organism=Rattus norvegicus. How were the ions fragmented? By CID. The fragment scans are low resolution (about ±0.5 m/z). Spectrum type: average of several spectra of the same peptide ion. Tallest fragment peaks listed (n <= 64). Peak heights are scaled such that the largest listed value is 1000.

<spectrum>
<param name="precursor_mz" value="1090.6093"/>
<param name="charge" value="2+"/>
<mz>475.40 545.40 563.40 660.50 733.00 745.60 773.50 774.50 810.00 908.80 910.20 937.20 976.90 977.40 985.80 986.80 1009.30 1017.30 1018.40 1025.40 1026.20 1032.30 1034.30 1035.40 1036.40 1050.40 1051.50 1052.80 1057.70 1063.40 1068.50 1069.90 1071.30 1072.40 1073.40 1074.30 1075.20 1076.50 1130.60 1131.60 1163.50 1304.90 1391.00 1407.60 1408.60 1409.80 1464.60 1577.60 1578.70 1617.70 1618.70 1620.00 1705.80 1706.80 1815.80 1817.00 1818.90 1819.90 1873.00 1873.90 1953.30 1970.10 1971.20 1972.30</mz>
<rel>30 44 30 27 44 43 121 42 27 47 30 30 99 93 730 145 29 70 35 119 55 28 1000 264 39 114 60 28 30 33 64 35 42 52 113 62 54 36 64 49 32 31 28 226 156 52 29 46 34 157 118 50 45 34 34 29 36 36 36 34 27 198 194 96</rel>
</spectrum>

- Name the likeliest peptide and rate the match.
  LPPGPTPLPFIGNYLQLNTK (99%)

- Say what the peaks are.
  y9 (1050.40); y10 (1163.50); y12 (1407.60); y14 (1617.70); y16 (1815.80); y17 (1873.00); y18 (1970.10); y18++ (985.80); y19++ (1034.30); b8 (773.50); b10 (1017.30); b11 (1130.60); b14 (1464.60); b15 (1577.60); b16 (1705.80); b17 (1818.90); y9-H2O (1032.30); y18-H2O++ or y18-NH3++ (976.90); y19-H2O++ or y19-NH3++ (1025.40); b8 M+1 (774.50); b10 M+1 (1018.40); y9 M+1 (1051.50); b11 M+1 (1131.60); y12 M+1 (1408.60); b15 M+1 (1578.70); y14 M+1 (1618.70); b16 M+1 (1706.80); y16 M+1 (1817.00); b17 M+1 (1819.90); y17 M+1 (1873.90); y18 M+1 (1971.20)

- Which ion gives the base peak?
  m/z 1034.30 represents y19++, namely the last 19 residues (PPGPTPLPFIGNYLQLNTK), charge 2+.